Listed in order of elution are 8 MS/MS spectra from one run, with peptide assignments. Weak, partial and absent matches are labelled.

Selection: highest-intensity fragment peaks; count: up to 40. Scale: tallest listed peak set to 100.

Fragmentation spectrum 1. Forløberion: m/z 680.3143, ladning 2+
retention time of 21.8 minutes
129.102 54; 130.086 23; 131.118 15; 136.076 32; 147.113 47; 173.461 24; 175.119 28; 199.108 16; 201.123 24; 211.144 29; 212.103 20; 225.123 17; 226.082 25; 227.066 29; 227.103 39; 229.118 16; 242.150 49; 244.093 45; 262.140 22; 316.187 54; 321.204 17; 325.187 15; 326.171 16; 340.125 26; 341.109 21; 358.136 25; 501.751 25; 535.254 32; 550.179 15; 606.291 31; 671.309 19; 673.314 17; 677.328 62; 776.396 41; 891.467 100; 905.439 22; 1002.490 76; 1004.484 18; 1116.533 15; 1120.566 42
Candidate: QDNPEVAAC[+57.0215]LDK
Assignment confidence: firm, 99%
Precursor mass error: +0.3 ppm
Measured neutral mass: 1358.614 Da
Assignments:
y1-H2O 129.102
y1-NH3 130.086
y1 147.113
internal PE-CO 199.108
internal EV-CO 201.123
internal NP 212.103
b2-H2O 226.082
b2-NH3 227.066
internal PE 227.103
internal EV 229.118
internal VAA 242.150
b2 244.093
y2 262.140
internal PEV 326.171
b3-H2O 340.125
b3-NH3 341.109
b3 358.136
y9^2 501.751
y4 535.254
y5 606.291
precursor-H2O^2 671.309
y6 677.328
y7 776.396
y8 905.439
y9 1002.490
y10 1116.533

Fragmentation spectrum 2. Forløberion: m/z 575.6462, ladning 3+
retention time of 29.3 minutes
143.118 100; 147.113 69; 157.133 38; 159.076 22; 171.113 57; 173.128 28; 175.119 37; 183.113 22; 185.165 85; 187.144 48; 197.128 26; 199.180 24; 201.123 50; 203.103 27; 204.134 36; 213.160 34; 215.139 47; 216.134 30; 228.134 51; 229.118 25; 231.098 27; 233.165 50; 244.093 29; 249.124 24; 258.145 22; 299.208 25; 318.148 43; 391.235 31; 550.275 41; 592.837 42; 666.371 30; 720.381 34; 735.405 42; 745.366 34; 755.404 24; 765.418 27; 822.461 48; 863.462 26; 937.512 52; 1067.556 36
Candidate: SKETIVGFQTDKPFK
Assignment confidence: good, 90%
Precursor mass error: +1.3 ppm
Measured neutral mass: 1723.917 Da
Assignments:
y1 147.113
b2 216.134
y3 391.235
y6 735.405
y13^2 755.404
y7 863.462
y9 1067.556

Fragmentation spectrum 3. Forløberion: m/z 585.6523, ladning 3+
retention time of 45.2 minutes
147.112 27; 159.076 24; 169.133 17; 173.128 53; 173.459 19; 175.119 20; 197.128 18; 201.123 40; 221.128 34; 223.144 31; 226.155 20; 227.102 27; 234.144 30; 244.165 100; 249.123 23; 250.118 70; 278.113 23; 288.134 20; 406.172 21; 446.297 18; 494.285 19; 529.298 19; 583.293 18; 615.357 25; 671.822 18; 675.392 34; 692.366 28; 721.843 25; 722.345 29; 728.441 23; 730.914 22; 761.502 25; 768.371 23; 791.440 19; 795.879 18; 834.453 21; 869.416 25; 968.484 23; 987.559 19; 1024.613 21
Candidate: NYQPEVTVQHILVSK
Assignment confidence: good, 90%
Precursor mass error: -0.7 ppm
Measured neutral mass: 1753.935 Da
Assignments:
y1 147.112
y2 234.144
a2 250.118
b2 278.113
b3 406.172
y4 446.297
y12^2 675.392
y13-NH3^2 730.914
y9 1024.613

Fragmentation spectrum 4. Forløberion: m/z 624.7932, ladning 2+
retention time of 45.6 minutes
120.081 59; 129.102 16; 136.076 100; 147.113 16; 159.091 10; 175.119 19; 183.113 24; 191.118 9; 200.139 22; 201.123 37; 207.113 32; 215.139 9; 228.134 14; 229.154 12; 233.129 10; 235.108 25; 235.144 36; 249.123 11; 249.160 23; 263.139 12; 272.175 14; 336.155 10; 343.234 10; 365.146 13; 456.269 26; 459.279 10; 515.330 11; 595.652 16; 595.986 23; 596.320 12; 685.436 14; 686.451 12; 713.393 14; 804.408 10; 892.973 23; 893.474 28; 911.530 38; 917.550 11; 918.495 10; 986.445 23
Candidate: YVYEIDGFDK
Assignment confidence: tentative, 60%
Measured neutral mass: 1247.572 Da
Assignments:
F immonium 120.081
y1-H2O 129.102
Y immonium 136.076
y1 147.113
a2 235.144
b2 263.139
y8 986.445

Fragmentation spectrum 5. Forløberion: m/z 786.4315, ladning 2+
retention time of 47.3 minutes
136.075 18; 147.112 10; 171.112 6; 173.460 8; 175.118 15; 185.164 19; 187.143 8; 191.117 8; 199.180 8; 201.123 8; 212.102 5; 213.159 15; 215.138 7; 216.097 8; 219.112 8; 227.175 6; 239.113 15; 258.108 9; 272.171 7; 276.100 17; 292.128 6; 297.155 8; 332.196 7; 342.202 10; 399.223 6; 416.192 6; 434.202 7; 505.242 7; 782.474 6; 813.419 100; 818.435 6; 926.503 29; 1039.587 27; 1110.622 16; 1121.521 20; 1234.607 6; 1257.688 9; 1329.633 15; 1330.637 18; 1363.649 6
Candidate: VSQFALLPQGQVER
Assignment confidence: good, 90%
Precursor mass error: +1.1 ppm
Measured neutral mass: 1570.848 Da
Assignments:
y1 175.118
b3-H2O 297.155
internal FAL 332.196
internal SQFA 434.202
y7 813.419
y8 926.503
y9 1039.587
y10 1110.622
y11 1257.688

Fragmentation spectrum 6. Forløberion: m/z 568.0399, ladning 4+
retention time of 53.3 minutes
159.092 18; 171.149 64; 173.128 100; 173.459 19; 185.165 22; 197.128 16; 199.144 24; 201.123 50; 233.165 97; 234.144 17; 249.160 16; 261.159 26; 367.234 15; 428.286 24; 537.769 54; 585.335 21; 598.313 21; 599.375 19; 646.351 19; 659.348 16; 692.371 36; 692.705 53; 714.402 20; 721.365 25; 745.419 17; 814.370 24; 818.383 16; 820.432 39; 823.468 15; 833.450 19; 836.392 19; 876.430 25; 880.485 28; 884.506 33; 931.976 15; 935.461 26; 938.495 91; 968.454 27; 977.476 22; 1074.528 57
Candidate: FLDPPLHEFVPTEEDDIKK
Assignment confidence: good, 90%
Precursor mass error: -0.4 ppm
Measured neutral mass: 2268.130 Da
Assignments:
a2 233.165
b2 261.159
y9^2 537.769
b10^2 598.313
internal PPLHEF 721.365
b7 820.432
y7 876.430
y8 977.476
y9 1074.528

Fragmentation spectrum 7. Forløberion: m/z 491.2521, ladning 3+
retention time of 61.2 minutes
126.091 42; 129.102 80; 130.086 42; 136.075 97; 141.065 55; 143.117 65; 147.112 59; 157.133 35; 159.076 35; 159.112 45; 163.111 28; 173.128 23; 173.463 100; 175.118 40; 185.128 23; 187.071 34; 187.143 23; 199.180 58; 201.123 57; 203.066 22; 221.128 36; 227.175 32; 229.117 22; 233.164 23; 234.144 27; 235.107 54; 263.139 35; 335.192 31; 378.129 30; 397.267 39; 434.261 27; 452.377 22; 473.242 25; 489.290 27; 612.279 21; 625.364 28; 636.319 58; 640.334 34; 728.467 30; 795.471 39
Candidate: ADDFDLAVHDLIK
Assignment confidence: good, 90%
Precursor mass error: -0.7 ppm
Measured neutral mass: 1470.734 Da
Assignments:
y1-H2O 129.102
y1-NH3 130.086
y1 147.112
a2 159.076
b2 187.071
y3^2 187.143
y5 625.364
y7 795.471

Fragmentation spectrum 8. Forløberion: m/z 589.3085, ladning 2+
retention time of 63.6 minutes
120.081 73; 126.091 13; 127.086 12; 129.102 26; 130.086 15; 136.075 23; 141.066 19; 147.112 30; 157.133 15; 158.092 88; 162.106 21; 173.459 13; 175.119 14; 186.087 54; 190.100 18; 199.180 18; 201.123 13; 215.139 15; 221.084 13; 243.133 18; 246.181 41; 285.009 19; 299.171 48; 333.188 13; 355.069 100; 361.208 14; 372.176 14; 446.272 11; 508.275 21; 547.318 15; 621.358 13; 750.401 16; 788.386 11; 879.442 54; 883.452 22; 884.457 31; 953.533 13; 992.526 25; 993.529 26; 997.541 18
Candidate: NAIEEIFDVK
Assignment confidence: firm, 99%
Precursor mass error: -0.2 ppm
Measured neutral mass: 1176.602 Da
Assignments:
F immonium 120.081
y1-H2O 129.102
y1-NH3 130.086
y1 147.112
a2 158.092
b2 186.087
internal IE-CO 215.139
internal IE 243.133
y2 246.181
b3 299.171
y3 361.208
internal IEE 372.176
y4 508.275
y5 621.358
y6 750.401
y7 879.442
y8 992.526
y8 isotope 993.529

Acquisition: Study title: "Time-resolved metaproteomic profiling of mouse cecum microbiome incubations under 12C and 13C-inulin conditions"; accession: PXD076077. Digest: trypsin. Instrument: Orbitrap Fusion (fragmentation by HCD).